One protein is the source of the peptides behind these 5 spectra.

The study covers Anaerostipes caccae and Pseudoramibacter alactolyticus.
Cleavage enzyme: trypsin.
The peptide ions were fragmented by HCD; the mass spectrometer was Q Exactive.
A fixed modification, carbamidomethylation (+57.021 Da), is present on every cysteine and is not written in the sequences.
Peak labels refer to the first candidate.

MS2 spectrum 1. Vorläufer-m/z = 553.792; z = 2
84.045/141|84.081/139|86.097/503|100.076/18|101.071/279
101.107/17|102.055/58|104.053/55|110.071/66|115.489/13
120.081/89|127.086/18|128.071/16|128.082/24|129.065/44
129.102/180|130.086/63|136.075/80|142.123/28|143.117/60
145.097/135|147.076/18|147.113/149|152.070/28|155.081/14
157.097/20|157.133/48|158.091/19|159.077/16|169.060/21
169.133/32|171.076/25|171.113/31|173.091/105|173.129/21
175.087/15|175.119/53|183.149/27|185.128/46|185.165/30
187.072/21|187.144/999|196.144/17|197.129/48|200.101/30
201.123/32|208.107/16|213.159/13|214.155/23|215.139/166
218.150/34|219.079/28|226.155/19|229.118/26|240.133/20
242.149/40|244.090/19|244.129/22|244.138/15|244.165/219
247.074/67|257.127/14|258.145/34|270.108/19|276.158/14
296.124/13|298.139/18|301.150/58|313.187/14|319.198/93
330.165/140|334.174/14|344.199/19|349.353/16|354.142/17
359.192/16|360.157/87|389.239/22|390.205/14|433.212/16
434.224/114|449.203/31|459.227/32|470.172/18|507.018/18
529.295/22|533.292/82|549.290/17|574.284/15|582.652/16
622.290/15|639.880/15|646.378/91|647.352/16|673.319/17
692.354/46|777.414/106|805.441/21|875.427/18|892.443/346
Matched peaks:
- Imm-K-NH3, 84.081
- Imm-L/I, 86.097
- Imm-K, 101.107
- Imm-M, 104.053
- y1-H2O+, 129.102
- y1-NH3+, 130.086
- internal TA-CO, 145.097
- y1+, 147.113
- internal TA-H2O, 155.081
- internal TA, 173.091
- internal LV-CO, 185.165
- a2+, 187.144
- b2-H2O+, 197.129
- y2-NH3+, 201.123
- internal LV, 213.159
- b2+, 215.139
- y2+, 218.150
- internal DM-CO, 219.079
- internal LD, 229.118
- internal DM, 247.074
- y5-H2O++, 258.145
- y3+, 319.198
- b3+, 330.165
- internal MLV, 344.199
- internal LDM, 360.157
- y4+, 434.224
- internal DMLV, 459.227
- y5+, 533.292
- b5+, 574.284
- y6+, 646.378
- y7+, 777.414
- y8+, 892.443
Proposed peptide: TLDMLVDTAK 0.99

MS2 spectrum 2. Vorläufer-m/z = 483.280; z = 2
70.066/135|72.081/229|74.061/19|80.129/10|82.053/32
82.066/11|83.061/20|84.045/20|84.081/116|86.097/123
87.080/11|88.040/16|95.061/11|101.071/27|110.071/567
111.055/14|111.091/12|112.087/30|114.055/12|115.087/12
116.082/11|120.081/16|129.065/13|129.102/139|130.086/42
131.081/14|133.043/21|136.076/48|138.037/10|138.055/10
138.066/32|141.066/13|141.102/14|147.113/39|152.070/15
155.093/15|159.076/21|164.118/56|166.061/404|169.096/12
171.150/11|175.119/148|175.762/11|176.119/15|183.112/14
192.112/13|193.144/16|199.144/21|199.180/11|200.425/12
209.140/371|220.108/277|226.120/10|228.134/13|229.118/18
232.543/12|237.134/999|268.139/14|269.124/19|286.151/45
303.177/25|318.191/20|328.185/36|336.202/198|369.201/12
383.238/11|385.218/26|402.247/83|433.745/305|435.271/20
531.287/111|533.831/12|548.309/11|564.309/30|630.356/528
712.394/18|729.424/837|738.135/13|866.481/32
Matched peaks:
- Imm-V, 72.081
- Imm-E-H2O, 84.045
- Imm-Q, 101.071
- Imm-H, 110.071
- Imm-R-NH3, 112.087
- internal VV-CO, 171.150
- y1+, 175.119
- internal VV, 199.144
- a2+, 209.140
- internal VQ, 228.134
- internal VE, 229.118
- b2+, 237.134
- y2-NH3+, 286.151
- y2+, 303.177
- b3-H2O+, 318.191
- internal VVE, 328.185
- b3+, 336.202
- y3-NH3+, 385.218
- y3+, 402.247
- y7++, 433.745
- b4+, 435.271
- y4+, 531.287
- b5+, 564.309
- y5+, 630.356
- y6-NH3+, 712.394
- y6+, 729.424
- y7+, 866.481
Proposed peptide: VHVVEVQR 0.99

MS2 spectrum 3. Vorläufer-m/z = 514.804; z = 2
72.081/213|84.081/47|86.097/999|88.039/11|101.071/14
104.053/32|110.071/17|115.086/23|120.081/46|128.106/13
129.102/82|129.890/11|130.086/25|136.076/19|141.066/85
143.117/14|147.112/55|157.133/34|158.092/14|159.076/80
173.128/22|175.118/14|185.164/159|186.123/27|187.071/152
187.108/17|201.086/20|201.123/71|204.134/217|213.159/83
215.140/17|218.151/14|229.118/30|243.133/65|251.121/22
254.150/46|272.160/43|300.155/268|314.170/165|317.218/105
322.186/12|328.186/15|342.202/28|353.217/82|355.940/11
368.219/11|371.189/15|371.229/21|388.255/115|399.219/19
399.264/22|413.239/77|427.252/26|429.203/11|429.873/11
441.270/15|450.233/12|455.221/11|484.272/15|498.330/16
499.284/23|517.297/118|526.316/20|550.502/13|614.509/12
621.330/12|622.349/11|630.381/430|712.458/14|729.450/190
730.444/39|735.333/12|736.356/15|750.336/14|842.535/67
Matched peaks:
- Imm-V, 72.081
- Imm-K-NH3, 84.081
- Imm-L/I, 86.097
- Imm-D, 88.039
- y1-H2O+, 129.102
- y1-NH3+, 130.086
- y1+, 147.112
- a2+, 159.076
- internal LV-CO, 185.164
- y2-H2O+, 186.123
- b2+, 187.071
- y2-NH3+, 187.108
- internal EA, 201.086
- internal DL-CO, 201.123
- y2+, 204.134
- internal LV, 213.159
- internal LE-CO, 215.140
- internal DL, 229.118
- internal LE, 243.133
- a3+, 272.160
- b3+, 300.155
- internal LEA, 314.170
- y3+, 317.218
- internal DLV, 328.186
- internal VLE, 342.202
- internal EAIG, 371.189
- y4-NH3+, 371.229
- y4+, 388.255
- b4+, 399.219
- internal VLEA, 413.239
- internal LEAI, 427.252
- internal DLVL, 441.270
- y5-H2O+, 499.284
- y5+, 517.297
- y6+, 630.381
- y7+, 729.450
- y8+, 842.535
Proposed peptide: ADLVLEAIGK 0.99

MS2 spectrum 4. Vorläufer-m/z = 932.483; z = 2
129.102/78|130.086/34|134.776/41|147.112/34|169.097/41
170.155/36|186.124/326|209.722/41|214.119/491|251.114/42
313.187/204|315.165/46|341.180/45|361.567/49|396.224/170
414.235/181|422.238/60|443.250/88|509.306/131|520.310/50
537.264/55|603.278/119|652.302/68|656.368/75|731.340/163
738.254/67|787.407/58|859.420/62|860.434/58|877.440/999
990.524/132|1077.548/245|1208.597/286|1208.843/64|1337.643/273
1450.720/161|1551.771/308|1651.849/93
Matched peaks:
- y1-H2O+, 129.102
- y1-NH3+, 130.086
- y1+, 147.112
- a2+, 186.124
- b2+, 214.119
- b3+, 313.187
- internal PKD, 341.180
- b4-H2O+, 396.224
- b4+, 414.235
- y3+, 422.238
- internal VTLE, 443.250
- b5-H2O+, 509.306
- y4+, 537.264
- internal PKDDF, 603.278
- y5+, 652.302
- b6+, 656.368
- internal PKDDFQ, 731.340
- b7+, 787.407
- b15++, 859.420
- y7+, 877.440
- y8+, 990.524
- y9+, 1077.548
- y10+, 1208.597
- y11+, 1337.643
- y12+, 1450.720
- y13+, 1551.771
Proposed peptide: NVVTLEMSIPKDDFQK 0.99

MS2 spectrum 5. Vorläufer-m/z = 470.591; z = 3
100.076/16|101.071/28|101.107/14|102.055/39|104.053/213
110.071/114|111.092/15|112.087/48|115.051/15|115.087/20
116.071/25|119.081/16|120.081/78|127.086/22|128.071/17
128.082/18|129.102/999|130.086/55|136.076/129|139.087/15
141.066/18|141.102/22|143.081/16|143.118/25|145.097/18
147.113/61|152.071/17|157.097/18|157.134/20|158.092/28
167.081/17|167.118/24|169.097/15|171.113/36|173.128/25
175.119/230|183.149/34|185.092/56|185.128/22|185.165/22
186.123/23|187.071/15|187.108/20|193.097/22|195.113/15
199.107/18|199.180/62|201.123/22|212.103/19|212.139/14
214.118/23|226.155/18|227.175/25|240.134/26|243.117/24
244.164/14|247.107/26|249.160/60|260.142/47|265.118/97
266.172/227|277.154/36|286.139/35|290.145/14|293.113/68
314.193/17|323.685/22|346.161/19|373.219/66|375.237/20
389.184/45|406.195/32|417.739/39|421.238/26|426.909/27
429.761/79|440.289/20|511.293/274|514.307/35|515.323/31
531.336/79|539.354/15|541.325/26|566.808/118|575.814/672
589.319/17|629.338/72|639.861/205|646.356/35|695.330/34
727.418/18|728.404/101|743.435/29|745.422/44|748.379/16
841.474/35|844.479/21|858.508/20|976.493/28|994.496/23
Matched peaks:
- Imm-K, 101.107
- Imm-E, 102.055
- Imm-M, 104.053
- Imm-R-NH3, 112.087
- Imm-Y, 136.076
- y1-NH3+, 158.092
- internal SI-CO, 173.128
- y1+, 175.119
- internal SI, 201.123
- b2-NH3+, 243.117
- internal YI-CO, 249.160
- b2+, 260.142
- internal EY-CO, 265.118
- y4++, 266.172
- internal YI, 277.154
- internal EY, 293.113
- y2-NH3+, 314.193
- y5++, 323.685
- y6++, 373.219
- b3+, 389.184
- internal EYI, 406.195
- y10+++, 426.909
- y7++, 429.761
- y8++, 511.293
- y4-NH3+, 514.307
- y4+, 531.336
- y9-H2O++, 566.808
- y9++, 575.814
- y5-NH3+, 629.338
- y10++, 639.861
- y6-H2O+, 727.418
- y6-NH3+, 728.404
- y7+, 858.508
Proposed peptide: MKEYIVDSIRR 0.99

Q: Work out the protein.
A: Trigger factor (tig, E6MEG9, Pseudoramibacter alactolyticus).

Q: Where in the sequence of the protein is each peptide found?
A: NVVTLEMSIPKDDFQK (11-26), VHVVEVQR (237-244), ADLVLEAIGK (358-367), MKEYIVDSIRR (404-414), TLDMLVDTAK (417-426).

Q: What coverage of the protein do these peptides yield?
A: 12% of the sequence (55 out of 445 residues).